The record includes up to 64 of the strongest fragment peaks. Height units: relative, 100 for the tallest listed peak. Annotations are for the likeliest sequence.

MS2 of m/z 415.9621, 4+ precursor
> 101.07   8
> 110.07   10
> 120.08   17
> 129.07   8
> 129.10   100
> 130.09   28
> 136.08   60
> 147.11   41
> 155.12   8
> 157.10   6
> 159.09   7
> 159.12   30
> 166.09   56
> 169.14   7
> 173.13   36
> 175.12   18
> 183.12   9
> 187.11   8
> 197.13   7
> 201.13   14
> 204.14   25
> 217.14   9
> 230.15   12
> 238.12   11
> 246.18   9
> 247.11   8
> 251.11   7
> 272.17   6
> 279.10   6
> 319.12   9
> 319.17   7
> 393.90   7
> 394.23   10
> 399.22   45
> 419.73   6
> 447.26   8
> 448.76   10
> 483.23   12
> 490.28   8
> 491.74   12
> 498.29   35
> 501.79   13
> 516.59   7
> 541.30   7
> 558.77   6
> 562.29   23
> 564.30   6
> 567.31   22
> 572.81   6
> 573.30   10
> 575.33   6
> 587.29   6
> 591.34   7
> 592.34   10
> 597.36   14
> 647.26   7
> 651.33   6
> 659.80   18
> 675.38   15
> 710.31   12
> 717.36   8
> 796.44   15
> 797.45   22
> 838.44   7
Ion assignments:
y1: 147.11
y2: 204.14
y3: 319.17
y4: 447.26
y5: 562.29
y6: 675.38
y7: 838.44
y7²⁺: 419.73
y9²⁺: 558.77
y11²⁺: 659.80
y13³⁺: 516.59
y1-H2O: 129.10
y1-NH3: 130.09
y2-NH3: 187.11
b2-H2O: 197.13
imm. Y: 136.08
Top hit: ITKSDYDYLDKDGK
Estimated confidence: almost certain
Modified residues: none
Calculated mass: 1659.7992 Da
Explained intensity: 37%
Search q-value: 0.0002

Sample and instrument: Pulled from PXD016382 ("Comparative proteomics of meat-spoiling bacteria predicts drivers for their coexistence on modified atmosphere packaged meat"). Conditions of this sample: material: bacterial cells; medium: meat simulation medium; time: exponential growth phase. Proteins were cut into peptides with trypsin. Peptides were fragmented with HCD and the spectra were recorded on Q Exactive HF-X.